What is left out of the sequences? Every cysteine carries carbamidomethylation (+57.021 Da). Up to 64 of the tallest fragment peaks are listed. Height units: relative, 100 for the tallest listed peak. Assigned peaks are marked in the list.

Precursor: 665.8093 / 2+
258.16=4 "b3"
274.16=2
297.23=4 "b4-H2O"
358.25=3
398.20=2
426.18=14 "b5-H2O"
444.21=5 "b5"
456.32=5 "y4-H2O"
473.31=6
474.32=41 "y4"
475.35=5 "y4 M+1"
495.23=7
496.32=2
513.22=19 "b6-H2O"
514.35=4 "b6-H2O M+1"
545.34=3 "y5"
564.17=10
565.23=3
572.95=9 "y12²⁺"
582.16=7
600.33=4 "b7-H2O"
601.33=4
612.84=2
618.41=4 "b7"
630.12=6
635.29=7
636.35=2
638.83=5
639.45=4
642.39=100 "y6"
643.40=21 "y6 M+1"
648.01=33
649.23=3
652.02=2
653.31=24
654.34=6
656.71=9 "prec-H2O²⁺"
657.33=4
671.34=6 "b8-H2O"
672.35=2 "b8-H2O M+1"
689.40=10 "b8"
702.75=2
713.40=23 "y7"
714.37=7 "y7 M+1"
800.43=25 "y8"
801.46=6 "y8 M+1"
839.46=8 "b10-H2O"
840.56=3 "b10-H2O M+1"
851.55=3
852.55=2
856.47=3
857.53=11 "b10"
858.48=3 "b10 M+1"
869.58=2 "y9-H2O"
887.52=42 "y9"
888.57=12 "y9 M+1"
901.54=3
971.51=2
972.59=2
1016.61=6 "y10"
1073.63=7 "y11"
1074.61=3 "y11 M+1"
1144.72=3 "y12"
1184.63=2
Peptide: EGAGESSAPAPTEK
Match probability: 99%
Molecular formula: C54H87N15O24
Calculated monoisotopic mass: 1329.6048 Da
Bonds covered: 9 of 13
Species: Bacillus subtilis
Specificity: one end was not made by the enzyme

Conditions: The specimen is from Bacillus subtilis subsp. subtilis str. 168. Recorded for this sample: strain: 168 trp+; material: cells (intracellular proteins); extract: Lys-C digest; method: LTQ Orbitrap Elite, CID. Fragmentation method: CID. Fragment tolerance: 0.5 m/z.